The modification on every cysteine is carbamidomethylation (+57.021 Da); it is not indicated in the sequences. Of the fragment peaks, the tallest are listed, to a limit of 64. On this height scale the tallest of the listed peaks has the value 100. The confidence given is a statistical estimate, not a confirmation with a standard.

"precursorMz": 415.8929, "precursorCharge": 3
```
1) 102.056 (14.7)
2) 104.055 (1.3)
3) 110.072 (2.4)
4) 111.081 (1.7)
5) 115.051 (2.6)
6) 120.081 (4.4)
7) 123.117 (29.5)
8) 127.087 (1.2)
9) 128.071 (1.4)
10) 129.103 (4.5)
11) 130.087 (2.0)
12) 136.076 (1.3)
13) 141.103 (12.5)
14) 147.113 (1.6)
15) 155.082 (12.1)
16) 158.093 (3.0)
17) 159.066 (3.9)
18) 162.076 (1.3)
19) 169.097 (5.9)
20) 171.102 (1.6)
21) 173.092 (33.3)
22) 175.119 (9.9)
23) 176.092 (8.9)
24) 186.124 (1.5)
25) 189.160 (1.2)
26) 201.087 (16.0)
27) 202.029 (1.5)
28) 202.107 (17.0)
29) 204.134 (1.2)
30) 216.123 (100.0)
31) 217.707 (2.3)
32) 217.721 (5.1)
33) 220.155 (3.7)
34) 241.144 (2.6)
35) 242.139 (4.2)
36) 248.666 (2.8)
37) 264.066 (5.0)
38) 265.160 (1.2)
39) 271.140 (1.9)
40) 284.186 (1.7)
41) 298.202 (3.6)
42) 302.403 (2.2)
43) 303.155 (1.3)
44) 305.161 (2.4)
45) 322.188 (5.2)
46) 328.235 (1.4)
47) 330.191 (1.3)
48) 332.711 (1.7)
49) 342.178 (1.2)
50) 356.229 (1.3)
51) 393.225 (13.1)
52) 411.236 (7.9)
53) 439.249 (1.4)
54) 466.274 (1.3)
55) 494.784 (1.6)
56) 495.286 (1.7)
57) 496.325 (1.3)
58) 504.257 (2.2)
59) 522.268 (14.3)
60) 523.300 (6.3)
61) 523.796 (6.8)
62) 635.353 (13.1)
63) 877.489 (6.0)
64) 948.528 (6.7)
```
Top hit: AEPAK(+114.04)IEAFR (99%)
Mods: a diglycine remnant of ubiquitin on K5 | Molecular formula: C55H88N16O17 | Mass error: +4.4 ppm | Share of listed intensity explained: 35% | Cleavages seen: 8 of 9 | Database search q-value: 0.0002 | Protein: Phosphoglycerate kinase 1 (PGK1, P00558) | Neutral mass: 1244.657 Da
Peak labels: {"imm(E)": 102.056, "imm(F)": 120.081, "y1-NH3+": 158.093, "a2+": 173.092, "y1+": 175.119, "b2+": 201.087, "y2-NH3+": 305.161, "y2+": 322.188, "y3+": 393.225, "internal-PAK(+114.04)": 411.236, "y6++": 439.249, "y4-H2O+": 504.257, "y4+": 522.268, "y5+": 635.353, "y6+": 877.489, "y7+": 948.528}

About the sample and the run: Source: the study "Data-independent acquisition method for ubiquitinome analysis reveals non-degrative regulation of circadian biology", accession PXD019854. Species sampled: Homo sapiens. Conditions of this sample: strain: U2OS; material: cells; treatment: MG132 (proteasome inhibitor); dose: 10 µM; time: 4 h; medium: DMEM with 10% fetal bovine serum; extract: diGly (K-ε-GG) antibody enrichment; fraction: pool P1. The peptides result from digestion with trypsin. Acquisition details: instrument Q Exactive, fragmentation HCD.